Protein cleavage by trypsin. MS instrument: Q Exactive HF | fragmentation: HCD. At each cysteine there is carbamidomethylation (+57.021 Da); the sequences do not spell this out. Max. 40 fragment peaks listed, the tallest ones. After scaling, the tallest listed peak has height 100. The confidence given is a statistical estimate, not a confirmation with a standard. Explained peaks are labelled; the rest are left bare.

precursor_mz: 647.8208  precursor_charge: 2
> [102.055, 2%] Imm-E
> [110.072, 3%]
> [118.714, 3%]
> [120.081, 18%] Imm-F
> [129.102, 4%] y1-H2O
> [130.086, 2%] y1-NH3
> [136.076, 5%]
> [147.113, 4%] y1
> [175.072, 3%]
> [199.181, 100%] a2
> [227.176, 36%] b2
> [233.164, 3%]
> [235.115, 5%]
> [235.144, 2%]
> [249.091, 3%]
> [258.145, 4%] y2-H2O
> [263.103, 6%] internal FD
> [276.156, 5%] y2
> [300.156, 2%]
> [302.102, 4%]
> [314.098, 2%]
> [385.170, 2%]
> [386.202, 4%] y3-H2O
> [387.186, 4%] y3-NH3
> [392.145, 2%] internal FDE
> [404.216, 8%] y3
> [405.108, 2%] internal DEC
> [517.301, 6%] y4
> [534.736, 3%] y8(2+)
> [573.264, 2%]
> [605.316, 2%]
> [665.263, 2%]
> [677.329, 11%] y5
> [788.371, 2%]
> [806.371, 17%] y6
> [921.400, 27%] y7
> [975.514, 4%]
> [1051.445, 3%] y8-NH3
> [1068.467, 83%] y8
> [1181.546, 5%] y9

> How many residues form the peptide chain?
Residue count: 10.

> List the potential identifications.
LIFDECLQEK - 99%

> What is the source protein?
Mitotic spindle checkpoint protein MAD1 (MAD1, Q9LTY1), residues 245 to 254; number of other genes with the same peptide: 1.